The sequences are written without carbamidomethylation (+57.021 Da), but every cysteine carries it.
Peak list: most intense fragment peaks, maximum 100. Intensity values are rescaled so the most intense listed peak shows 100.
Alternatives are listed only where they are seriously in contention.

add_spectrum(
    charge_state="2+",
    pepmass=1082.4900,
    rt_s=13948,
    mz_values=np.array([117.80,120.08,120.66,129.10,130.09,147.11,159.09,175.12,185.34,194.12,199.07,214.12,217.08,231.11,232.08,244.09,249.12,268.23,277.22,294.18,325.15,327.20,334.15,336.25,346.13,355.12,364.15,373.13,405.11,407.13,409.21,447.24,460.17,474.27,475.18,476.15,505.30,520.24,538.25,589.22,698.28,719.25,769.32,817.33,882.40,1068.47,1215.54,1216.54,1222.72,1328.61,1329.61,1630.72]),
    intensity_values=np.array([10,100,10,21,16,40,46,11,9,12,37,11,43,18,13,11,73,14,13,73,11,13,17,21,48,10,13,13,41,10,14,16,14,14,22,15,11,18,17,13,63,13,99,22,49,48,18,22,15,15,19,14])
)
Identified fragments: immonium F = 120.08, y6 = 769.32, y2 = 294.18, a2 = 249.12, y5 = 698.28, y7 = 882.40, y8 = 1068.47, immonium W = 159.09, internal SE = 217.08, internal CED = 405.11, y1 = 147.11, internal SE-H2O = 199.07, y9 isotope = 1216.54, b4-H2O = 475.18, b7-H2O = 817.33, y1-H2O = 129.10, y10 isotope = 1329.61, y4-H2O = 520.24, y9 = 1215.54, internal FW = 334.15, y4 = 538.25, y1-NH3 = 130.09, internal LFW = 447.24, internal ACED = 476.15, y10 = 1328.61, internal SEEN = 460.17, internal NVLF = 474.27, y3 = 409.21, b6-NH3 = 719.25, internal NVL = 327.20, b3 = 364.15, internal AC = 232.08, internal EEN = 373.13, internal NV = 214.12, internal EEN-H2O = 355.12
Ranked matches:
#1 EFSEENVLFWLACEDFK selected as M+1 (fairly high)
Calculated mass: 2161.9667 Da; Explained intensity: 81%; Bonds covered: 11 of 16; Stretches of unproven order: E1-S3, E4-V7

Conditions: The sample is from Homo sapiens. Sample conditions: material: peripheral blood mononuclear cells; treatment: untreated control; extract: cytoplasmic proteins; method: LC-MS/MS, Q Exactive. Enzyme: trypsin. Ions fragmented via HCD.